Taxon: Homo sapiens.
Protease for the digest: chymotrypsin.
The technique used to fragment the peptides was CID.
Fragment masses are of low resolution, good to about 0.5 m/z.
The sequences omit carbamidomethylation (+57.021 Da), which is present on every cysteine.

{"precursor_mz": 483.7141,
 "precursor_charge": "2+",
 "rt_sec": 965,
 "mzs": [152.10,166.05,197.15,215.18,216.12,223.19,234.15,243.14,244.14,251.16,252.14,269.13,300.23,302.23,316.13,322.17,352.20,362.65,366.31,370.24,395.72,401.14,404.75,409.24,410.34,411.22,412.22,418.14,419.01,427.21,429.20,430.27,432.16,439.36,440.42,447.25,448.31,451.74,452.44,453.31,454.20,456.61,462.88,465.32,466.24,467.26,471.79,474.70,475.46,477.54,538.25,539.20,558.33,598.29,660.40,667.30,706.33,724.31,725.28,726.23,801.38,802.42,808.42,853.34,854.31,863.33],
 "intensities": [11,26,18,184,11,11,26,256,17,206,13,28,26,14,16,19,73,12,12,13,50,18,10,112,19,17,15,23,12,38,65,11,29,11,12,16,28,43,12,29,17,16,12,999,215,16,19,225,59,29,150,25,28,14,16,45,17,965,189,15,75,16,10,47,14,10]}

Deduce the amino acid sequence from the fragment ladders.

Precursor: m/z 483.7141; charge: 2+; neutral mass: 965.414 Da.

y ions read from the C-terminal end; the starting point is water plus a proton (19.018):
y1 166.05: +147.03 = possibly F, or M(+15.99)
y3 409.24: +243.19 = tentatively D + K/Q, or E + N, or G + W, or R + S, order unknown
y4 538.25: +129.01 = E
y5 667.30: +129.05 = E
y6 724.31: +57.01 = G
y7 853.34: +129.03 = E
Remaining mass between the last y ion and MH+: 113.08 = L/I

Here is the b series, read from the N-terminus and starting from a proton (1.007):
b2 243.14: +242.13 = tentatively E + L/I, or K/Q + N, order unknown
b3 300.23: +57.09 = G
b4 429.20: +128.97 = E
b5 558.33: +129.13 = E
b7 801.38: +243.05 = tentatively D + K/Q, or E + N, or G + W, or R + S, order unknown
From: last b ion; to: whole peptide (MH+ - H2O); difference: 147.03 = possibly F, or M(+15.99)

That gives LEGEE<gap 243.05><gap 147.03>; these steps do not settle the rest. L = Leu or Ile.

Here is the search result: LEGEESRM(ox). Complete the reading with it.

243.05 Da is SR, whose residues add up to 243.133.
147.03 Da is M(ox), whose residues add up to 147.035.
Whole peptide: calculated 965.412 Da, measured 965.414.

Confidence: high
Peak labels:
| m/z | ion |
|---|---|
| 166.05 | y1 +M(ox) |
| 409.24 | y3 +SR |
| 538.25 | y4 +E |
| 667.30 | y5 +E |
| 724.31 | y6 +G |
| 853.34 | y7 +E |
| 427.21 | y7(2+) |
| 243.14 | b2 +LE |
| 300.23 | b3 +G |
| 429.20 | b4 +E |
| 558.33 | b5 +E |
| 801.38 | b7 +SR |
| 418.14 | y7-H2O(2+) |
| 215.18 | a2 |
| 474.70 | parent-H2O(2+) |
| 410.34 | y3+i |
| 430.27 | b4+i |
| 539.20 | y4+i |
| 725.28 | y6+i |
| 802.42 | b7+i |
| 854.31 | y7+i |